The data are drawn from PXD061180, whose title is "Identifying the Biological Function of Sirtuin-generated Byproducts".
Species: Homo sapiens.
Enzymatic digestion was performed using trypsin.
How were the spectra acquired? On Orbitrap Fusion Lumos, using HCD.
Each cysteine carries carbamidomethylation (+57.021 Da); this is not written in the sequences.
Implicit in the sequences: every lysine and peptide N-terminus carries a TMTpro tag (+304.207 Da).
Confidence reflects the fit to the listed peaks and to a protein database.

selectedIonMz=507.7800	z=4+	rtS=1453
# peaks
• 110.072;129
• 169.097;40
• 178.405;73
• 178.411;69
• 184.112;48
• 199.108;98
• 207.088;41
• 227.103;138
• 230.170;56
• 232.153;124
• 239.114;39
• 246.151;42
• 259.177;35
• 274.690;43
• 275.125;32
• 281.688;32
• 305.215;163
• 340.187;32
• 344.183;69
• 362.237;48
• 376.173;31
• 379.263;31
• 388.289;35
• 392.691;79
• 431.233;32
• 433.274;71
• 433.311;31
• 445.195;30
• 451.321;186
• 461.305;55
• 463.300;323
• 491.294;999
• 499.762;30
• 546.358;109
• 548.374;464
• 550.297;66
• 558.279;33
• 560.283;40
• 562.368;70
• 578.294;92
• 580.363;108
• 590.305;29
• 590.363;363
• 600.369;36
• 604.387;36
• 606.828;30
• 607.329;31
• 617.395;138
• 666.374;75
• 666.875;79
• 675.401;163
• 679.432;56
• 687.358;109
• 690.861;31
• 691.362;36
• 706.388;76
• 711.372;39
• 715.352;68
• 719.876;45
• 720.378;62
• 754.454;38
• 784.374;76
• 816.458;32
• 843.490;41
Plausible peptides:
1. WVPEITHH(+15.99)CPK (80%)
2. WVPEITH(+15.99)HCPK (10%)
Localization is not certain.
Protein: Cell division control protein 42 homolog (CDC42, P60953)
Position in protein: 97-107
Organism: Homo sapiens
What each peak is under the best match: 451.321 = y1 +K, 548.374 = y2 +P, 274.690 = y2²⁺, 431.233 = y4²⁺ +H(+15.99)C, 499.762 = y5²⁺ +H, 606.828 = y7²⁺ +IT, 719.876 = y9²⁺ +PE, 491.294 = b1 +W, 590.363 = b2 +V, 816.458 = b4 +PE, 433.311 = y1-H2O, 463.300 = a1, 562.368 = a2, 199.108 = internal PE-CO, 227.103 = internal PE, 239.114 = internal TH, 340.187 = internal PEI, 344.183 = internal EIT, 578.294 = internal PEITH, 110.072 = immonium H, 305.215 = intact tag, 607.329 = y7²⁺ isotope, 720.378 = y9²⁺ isotope